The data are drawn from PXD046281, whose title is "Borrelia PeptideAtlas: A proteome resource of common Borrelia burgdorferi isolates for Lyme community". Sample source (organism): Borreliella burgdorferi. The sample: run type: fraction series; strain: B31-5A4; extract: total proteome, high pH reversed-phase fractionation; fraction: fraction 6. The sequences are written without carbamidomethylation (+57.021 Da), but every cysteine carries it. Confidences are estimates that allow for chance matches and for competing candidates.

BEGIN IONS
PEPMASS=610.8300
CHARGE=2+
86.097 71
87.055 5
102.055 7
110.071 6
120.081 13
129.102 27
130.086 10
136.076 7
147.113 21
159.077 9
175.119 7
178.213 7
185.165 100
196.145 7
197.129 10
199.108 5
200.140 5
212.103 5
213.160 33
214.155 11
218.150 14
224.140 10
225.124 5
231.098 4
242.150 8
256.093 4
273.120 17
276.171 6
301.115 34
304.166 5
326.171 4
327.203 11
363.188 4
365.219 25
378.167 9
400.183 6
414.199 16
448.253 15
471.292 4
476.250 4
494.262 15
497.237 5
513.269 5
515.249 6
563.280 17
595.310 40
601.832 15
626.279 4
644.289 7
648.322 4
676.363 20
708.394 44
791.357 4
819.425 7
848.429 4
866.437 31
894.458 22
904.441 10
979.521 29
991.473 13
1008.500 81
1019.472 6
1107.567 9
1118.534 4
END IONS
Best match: RQN[Deamidated]LITYPSK
Assignment confidence: 0.65
Not ruled out: RQ[Deamidated]NLITYPSK (confidence 0.25)
Positional isomers that this scan does not fully resolve.
Peak labels, taking the likeliest candidate: imm(L/I) at 86.10, y1-H2O at 129.10, y1-NH3 at 130.09, imm(Y) at 136.08, y1 at 147.11, y4-H2O at 476.25, y4 at 494.26, y5 at 595.31, parent-H2O 2+ at 601.83, y6 at 708.39